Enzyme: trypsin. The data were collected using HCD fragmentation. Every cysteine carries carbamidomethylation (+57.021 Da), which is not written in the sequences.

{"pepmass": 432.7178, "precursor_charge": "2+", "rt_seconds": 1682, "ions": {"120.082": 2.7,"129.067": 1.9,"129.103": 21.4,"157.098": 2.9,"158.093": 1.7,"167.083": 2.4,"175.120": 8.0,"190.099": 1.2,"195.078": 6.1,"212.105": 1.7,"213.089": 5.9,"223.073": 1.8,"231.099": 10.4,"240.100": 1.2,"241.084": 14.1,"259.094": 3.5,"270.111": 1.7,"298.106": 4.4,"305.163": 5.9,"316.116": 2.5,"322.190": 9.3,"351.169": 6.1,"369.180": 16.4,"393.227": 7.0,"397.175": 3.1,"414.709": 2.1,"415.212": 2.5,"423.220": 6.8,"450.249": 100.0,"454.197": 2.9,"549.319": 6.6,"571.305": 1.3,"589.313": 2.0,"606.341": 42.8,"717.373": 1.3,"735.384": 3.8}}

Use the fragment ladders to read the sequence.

Converting the precursor at m/z 432.7178 (2+) to neutral mass gives 863.421 Da.

y ladder, read from the C-terminal end, beginning with water plus a proton (19.018):
y1 175.120: +156.102 = R
y2 322.190: +147.070 = F
y3 393.227: +71.037 = A
y4 450.249: +57.022 = G
y5 549.319: +99.070 = V
y6 606.341: +57.022 = G
y7 735.384: +129.043 = E
From the final y ion to the whole peptide (MH+): 129.04 = tentatively E

The b ions, taken from the N-terminus, build up from a proton (1.007):
b2 259.094: +258.087 = tentatively E + E
b3 316.116: +57.022 = G

Sequence with mass gaps: <gap 129.04>EGVGAFR.

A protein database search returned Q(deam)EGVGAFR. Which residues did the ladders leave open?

129.04: Q(deam), 129.043 by calculation
The whole peptide comes to 863.414 Da, against 863.421 measured.

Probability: 99%
Explained peaks:
120.082,immonium F
129.067,int(GA)
129.103,int(GV-28)
157.098,int(GV)
158.093,y1-17
175.120,y1
231.099,a2
241.084,b2-18
259.094,b2
298.106,b3-18
305.163,y2-17
316.116,b3
322.190,y2
393.227,y3
397.175,b4-18
450.249,y4
454.197,b5-18
549.319,y5
589.313,y6-17
606.341,y6
717.373,y7-18
735.384,y7